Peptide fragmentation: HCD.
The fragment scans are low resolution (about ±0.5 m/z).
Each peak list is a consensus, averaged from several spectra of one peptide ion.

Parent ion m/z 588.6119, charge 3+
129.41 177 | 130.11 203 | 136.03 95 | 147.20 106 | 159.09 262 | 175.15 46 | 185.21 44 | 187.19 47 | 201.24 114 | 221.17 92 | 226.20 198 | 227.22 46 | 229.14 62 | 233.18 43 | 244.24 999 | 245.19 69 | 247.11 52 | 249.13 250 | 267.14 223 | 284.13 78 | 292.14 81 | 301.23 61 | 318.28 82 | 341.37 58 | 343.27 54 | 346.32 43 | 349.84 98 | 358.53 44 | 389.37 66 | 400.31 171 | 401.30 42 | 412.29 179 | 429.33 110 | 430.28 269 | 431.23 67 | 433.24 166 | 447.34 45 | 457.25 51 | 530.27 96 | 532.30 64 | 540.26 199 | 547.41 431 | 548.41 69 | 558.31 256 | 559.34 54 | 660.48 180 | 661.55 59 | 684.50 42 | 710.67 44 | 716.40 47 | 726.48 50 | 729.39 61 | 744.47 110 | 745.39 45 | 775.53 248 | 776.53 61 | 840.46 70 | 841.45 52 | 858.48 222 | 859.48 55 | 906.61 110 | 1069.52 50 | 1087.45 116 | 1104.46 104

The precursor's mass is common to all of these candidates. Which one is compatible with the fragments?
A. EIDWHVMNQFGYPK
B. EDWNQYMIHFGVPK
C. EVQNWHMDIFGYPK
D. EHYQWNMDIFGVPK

D (EHYQWNMDIFGVPK).

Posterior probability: 99%
Identified fragments: y2 (244.24), y5 (547.41), b3 (430.28), Imm-W (159.09), b4 (558.31), b2-H2O (249.13), y7 (775.53), b2 (267.14), b6 (858.48), y1-NH3 (130.11), b4-H2O (540.26), y2-H2O (226.20), y6 (660.48), b3-H2O (412.29), y4 (400.31), b8-NH3 (1087.45), y8 (906.61), b5 (744.47), y1 (147.20), b8 (1104.46), a4 (530.27), Imm-Y (136.03), b6-H2O (840.46), y5 isotope (548.41), b3 isotope (431.23), y7 isotope (776.53), y6 isotope (661.55), b6 isotope (859.48), y3 (343.27), b4 isotope (559.34), b5-H2O (726.48), a5 (716.40), b5 isotope (745.39), y4 isotope (401.30)